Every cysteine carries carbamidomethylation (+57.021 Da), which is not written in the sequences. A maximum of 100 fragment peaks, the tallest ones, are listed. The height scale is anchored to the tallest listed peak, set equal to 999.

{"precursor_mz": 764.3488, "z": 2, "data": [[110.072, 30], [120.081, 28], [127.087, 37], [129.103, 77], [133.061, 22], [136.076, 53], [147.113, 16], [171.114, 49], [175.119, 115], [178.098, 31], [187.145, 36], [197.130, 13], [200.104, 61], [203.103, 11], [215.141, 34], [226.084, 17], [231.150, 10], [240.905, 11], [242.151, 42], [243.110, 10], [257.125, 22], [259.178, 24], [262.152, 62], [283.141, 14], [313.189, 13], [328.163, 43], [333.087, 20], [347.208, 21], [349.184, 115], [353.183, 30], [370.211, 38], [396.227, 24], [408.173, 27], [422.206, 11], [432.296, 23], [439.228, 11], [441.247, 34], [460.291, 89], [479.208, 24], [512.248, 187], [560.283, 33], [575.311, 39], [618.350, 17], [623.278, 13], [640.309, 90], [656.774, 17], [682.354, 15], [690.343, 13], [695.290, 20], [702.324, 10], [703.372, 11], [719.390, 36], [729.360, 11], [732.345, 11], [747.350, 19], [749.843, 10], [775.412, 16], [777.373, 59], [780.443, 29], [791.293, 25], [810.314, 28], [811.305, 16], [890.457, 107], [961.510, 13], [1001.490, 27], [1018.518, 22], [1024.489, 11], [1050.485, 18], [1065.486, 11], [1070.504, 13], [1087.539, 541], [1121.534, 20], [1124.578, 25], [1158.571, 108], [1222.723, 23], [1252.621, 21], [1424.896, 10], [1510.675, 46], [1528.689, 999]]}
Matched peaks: [(147.113, "y1 +K"), (775.412, "y6"), (961.510, "y8 +SV"), (1124.578, "y9 +Y"), (333.087, "b3 +DCG"), (129.103, "y1-H2O"), (110.072, "imm. H"), (136.076, "imm. Y")]
Leading candidate: DCGAYSVLSHYQK - probable, 90%
Monoisotopic mass: 1526.6824 Da
Explained intensity: 6%
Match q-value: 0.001
Measured neutral mass: 1526.683 Da
Residues the ladder does not order: D1-G3, S6-V7, L8-Q12

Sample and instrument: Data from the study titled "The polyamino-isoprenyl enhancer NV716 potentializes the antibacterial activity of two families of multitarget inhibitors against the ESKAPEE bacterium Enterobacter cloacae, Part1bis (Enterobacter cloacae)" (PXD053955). Sample from Enterobacter cloacae. Experimental condition: strain: ATCC 23355; material: cell lysate; extract: streptavidin enrichment of click-labelled proteins. Enzyme: trypsin. The instrument used was Q Exactive Plus. Note that fragments of known charge are reported as if singly charged.